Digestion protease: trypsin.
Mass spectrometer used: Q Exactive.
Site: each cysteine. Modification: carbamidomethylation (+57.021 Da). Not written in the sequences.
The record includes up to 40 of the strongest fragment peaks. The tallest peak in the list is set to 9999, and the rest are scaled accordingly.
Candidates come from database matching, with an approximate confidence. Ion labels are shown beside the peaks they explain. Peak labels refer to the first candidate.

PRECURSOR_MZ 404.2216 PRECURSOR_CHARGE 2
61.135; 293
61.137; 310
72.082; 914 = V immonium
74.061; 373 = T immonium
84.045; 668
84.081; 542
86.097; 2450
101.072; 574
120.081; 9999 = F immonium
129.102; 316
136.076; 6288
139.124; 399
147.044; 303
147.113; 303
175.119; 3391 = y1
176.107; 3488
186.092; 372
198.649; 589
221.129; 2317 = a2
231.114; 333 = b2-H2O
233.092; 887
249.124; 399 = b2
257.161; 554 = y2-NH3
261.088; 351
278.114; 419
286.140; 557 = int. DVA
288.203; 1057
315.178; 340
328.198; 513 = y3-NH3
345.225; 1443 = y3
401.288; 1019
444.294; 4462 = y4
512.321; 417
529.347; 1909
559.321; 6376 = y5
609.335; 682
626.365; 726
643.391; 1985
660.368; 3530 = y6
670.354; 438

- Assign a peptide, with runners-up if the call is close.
  FTDVAVR - 99%

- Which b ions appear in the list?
  b2.

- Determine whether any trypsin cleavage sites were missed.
  The peptide contains none.